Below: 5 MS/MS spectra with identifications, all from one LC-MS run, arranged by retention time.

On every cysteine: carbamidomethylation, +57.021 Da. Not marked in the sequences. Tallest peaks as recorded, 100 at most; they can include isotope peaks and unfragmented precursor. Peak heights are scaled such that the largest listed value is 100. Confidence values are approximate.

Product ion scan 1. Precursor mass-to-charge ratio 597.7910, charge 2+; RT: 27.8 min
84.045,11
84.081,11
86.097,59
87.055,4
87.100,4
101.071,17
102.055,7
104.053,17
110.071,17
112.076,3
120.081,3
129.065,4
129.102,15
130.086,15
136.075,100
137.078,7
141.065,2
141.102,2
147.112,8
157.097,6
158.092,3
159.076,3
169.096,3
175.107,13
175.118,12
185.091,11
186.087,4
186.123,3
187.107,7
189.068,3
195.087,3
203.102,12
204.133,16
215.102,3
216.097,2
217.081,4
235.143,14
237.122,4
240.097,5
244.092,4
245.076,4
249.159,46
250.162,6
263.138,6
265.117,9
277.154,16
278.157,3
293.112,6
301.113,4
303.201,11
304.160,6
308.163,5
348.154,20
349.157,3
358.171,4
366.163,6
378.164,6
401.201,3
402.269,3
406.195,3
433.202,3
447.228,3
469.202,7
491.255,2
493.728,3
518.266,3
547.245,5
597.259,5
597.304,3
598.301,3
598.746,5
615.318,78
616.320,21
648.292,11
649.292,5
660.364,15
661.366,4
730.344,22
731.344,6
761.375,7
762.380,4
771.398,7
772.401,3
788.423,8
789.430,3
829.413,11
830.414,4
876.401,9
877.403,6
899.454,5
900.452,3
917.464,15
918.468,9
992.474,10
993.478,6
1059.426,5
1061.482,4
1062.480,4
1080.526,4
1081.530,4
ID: TTYVDPAGNTR
How sure: 99%
Elemental formula: C50H79N15O19
Monoisotopic mass: 1193.5677 Da
Explained intensity: 39%
Organism: Sparus aurata
Ions assigned: 136.075 Imm-Y | 615.318 y6 | 730.344 y7 | 616.320 y6 isotope | 348.154 b3-H2O | 175.107 a2 | 203.102 b2 | 175.118 y1 | 829.413 y8 | 185.091 b2-H2O | 992.474 y9 | 137.078 Imm-Y isotope | 378.164 int(YVD) | 731.344 y7 isotope | 993.478 y9 isotope | 366.163 b3 | 308.163 y6++ | 830.414 y8 isotope | 87.055 Imm-N | 447.228 y4 | 349.157 b3-H2O isotope | 158.092 y1-NH3 | 518.266 y5
Probably mixed in: IYEQGSNVVGK (2+), giving 147.112 y1 | 204.133 y2 | 277.154 b2 | 303.201 y3 | 402.269 y4 | 406.195 b3 | 660.364 y7 | 788.423 y8 | 917.464 y9 | 1080.526 y10

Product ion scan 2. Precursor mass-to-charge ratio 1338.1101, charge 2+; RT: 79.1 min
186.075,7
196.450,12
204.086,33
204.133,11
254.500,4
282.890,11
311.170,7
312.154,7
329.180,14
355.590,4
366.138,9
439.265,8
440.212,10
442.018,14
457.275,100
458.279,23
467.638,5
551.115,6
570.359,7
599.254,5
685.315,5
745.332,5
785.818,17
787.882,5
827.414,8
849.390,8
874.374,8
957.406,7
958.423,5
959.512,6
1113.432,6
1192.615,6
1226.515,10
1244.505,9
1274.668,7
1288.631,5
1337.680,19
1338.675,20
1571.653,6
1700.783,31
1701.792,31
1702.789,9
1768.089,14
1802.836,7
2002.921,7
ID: ESLQSEAETPEGEEAESNSTIPGVGK
How sure: 90%
Elemental formula: C109H175N29O49
Monoisotopic mass: 2674.2093 Da
Explained intensity: 50%
Organism: Sparus aurata
Ions assigned: 457.275 y5 | 1701.792 y17 isotope | 1700.783 y17 | 458.279 y5 isotope | 329.180 int(SLQ) | 204.133 y2 | 440.212 b4-H2O | 1702.789 y17 2nd isotope | 874.374 b8 | 311.170 int(PGVG) | 312.154 b3-H2O | 570.359 y6 | 957.406 b9-H2O | 959.512 y10 | 1288.631 y13 | 745.332 b7

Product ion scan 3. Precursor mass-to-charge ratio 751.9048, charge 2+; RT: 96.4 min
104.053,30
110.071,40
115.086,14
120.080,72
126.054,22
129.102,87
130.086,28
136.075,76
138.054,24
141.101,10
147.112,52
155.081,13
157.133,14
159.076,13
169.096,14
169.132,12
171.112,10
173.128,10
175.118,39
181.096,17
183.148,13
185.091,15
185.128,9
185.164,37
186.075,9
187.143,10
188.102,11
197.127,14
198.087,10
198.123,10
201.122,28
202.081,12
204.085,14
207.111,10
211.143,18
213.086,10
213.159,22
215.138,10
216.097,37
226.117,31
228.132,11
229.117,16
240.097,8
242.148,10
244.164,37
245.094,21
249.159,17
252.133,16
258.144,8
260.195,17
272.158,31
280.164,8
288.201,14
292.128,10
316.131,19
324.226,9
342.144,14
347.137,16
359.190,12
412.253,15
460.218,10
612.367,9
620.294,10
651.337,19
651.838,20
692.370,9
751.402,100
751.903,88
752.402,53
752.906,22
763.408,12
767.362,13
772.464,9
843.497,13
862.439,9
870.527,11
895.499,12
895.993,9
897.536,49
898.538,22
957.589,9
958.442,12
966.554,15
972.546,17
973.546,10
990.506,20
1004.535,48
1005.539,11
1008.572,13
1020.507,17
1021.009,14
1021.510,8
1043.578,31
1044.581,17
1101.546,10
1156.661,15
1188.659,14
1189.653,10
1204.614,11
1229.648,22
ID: NTMLAEAVEQLRK
How sure: 99%
Elemental formula: C63H111N19O21S
Monoisotopic mass: 1501.7923 Da
Explained intensity: 27%
Organism: Sparus aurata
Ions assigned: 751.903 prec++ | 129.102 y1-H2O | 752.402 prec++ isotope | 147.112 y1 | 216.097 b2 | 1043.578 y9 | 104.053 Imm-M | 130.086 y1-NH3 | 752.906 prec++ 2nd isotope | 972.546 y8 | 1044.581 y9 isotope | 347.137 b3 | 1156.661 y10 | 843.497 y7 | 188.102 a2 | 198.087 b2-H2O | 460.218 b4 | 973.546 y8 isotope | 772.464 y6

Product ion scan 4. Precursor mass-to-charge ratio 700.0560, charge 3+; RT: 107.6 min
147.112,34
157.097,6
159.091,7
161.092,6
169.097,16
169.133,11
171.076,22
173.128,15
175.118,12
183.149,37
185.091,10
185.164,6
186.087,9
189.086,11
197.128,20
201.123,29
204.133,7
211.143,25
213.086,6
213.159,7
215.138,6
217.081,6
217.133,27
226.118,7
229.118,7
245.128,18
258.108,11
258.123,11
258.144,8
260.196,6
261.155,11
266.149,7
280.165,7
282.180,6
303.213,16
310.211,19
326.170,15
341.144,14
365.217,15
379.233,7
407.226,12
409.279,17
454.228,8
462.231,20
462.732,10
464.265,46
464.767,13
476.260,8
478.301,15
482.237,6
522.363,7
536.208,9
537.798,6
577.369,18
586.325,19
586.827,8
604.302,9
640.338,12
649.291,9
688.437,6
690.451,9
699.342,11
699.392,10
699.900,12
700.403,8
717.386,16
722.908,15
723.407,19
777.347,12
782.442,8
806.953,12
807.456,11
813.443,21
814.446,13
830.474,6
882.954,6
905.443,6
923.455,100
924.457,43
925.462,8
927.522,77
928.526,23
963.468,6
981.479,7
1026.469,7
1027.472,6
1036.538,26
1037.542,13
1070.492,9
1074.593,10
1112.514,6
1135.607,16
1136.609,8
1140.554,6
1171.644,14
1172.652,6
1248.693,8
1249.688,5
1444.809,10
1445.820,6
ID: TSSPLPAPVLVIPADHDLQK
How sure: 99%
Elemental formula: C95H156N24O29
Monoisotopic mass: 2097.1470 Da
Explained intensity: 41%
Organism: Sparus aurata
Ions assigned: 923.455 y8 | 924.457 y8 isotope | 147.112 y1 | 1036.538 y9 | 171.076 b2-H2O | 462.231 y8++ | 310.211 int(PVL) | 723.407 y13++ isotope | 577.369 int(PAPVLV) | 409.279 int(PVLV) | 1135.607 y10 | 722.908 y13++ | 478.301 int(PAPVL) | 365.217 int(PAPV) | 1037.542 y9 isotope | 806.953 y15++ | 640.338 y5 | 258.108 b3-H2O | 189.086 b2 | 807.456 y15++ isotope | 1444.809 y13 | 462.732 y8++ isotope | 649.291 int(PADHDL) | 536.208 int(PADHD) | 1136.609 y10 isotope | 1248.693 y11 | 925.462 y8 2nd isotope | 258.144 y2-NH3 | 522.363 int(PVLVI) | 379.233 int(PLPA) | 266.149 int(PAP) | 161.092 a2 | 1445.820 y13 isotope | 905.443 y8-H2O | 282.180 int(LPA) | 1249.688 y11 isotope

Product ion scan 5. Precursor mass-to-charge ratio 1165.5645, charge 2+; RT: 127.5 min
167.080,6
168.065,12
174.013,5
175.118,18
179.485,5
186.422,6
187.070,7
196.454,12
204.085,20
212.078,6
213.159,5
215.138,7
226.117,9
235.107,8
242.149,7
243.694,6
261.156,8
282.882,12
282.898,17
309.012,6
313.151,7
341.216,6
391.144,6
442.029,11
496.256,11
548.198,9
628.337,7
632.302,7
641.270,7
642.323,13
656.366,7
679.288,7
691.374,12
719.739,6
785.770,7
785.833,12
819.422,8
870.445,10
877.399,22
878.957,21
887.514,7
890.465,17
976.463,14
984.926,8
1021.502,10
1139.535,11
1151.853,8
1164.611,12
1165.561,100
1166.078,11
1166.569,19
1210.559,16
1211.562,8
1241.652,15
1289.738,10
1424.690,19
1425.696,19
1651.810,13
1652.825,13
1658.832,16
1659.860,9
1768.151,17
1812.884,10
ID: FSDSEIGGITIAYVSASENGGQK
How sure: 90%
Elemental formula: C100H156N26O38
Monoisotopic mass: 2329.1074 Da
Explained intensity: 36%
Organism: Sparus aurata
Ions assigned: 1165.561 prec++ | 877.399 y9 | 1425.696 y14 isotope | 1424.690 y14 | 1210.559 y12 | 976.463 y10 | 1651.810 y17 | 1652.825 y17 isotope | 1139.535 y11 | 548.198 b5-H2O | 1211.562 y12 isotope | 235.107 b2 | 632.302 y6 | 679.288 b6 | 341.216 int(IGGI)

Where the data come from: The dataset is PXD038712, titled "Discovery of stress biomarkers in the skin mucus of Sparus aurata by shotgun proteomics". Sampled organism(s): Sparus aurata. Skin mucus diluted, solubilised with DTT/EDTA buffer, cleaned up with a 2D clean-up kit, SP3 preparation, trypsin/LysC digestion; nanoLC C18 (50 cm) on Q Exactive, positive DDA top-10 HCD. Conditions of this sample: material: skin mucus; treatment: hypoxia. Digest: trypsin. The instrument was Q Exactive.